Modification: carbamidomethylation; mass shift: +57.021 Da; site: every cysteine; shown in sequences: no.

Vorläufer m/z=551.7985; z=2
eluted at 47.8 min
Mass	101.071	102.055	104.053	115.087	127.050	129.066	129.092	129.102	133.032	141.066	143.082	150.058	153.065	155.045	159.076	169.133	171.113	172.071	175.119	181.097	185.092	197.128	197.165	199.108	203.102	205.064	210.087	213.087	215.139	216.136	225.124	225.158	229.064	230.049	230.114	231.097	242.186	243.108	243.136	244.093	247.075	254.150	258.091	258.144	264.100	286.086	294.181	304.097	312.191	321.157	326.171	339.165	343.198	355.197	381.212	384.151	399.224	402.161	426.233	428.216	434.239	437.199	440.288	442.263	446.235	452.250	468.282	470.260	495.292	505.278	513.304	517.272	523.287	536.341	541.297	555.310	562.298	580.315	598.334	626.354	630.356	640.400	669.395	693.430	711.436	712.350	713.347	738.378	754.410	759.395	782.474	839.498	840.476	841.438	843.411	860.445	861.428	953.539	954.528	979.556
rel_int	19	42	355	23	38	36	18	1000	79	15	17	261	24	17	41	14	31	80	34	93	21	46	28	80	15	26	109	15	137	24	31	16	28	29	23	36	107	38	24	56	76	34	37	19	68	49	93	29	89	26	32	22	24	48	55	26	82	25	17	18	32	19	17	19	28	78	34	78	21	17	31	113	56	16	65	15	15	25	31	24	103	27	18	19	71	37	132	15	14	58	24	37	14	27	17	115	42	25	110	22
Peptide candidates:
- LKPTLSAAGNM (confidence 99%)
Modifications: none | Formula: C47H83N13O15S | Precursor mass error: -2.5 ppm | Share of listed intensity explained: 27% | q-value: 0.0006 | Organism: Vibrio anguillarum | Neutral mass: 1101.582 Da | Stretches of unproven order: L1-K2, P3-T4, L5-S6
Peak assignments: M immonium 104.053 | y1 150.058 | b2-NH3 225.158 | SAA internal 230.114 | b2 242.186 | AGN internal 243.108 | y2-NH3 247.075 | y2 264.100 | y3-NH3 304.097 | b6-NH3++ 312.191 | LSAA internal 343.198 | PTLS internal 399.224 | b4 440.288 | PTLSA internal 470.260 | b5-NH3 536.341 | PTLSAA internal 541.297 | b6 640.400 | b7-H2O 693.430 | b7 711.436 | b8 782.474 | b9 839.498 | b10 953.539

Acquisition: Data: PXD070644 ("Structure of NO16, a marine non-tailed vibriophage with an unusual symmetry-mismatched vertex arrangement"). Organisms in this study: Vibrio anguillarum and Elsinorevirus NO16. Experimental condition: strain: NO16; material: purified virions; extract: S-Trap trypsin digestion; genome: MH730557. Digestion: trypsin. Instrument and fragmentation method: Orbitrap Exploris 240, HCD.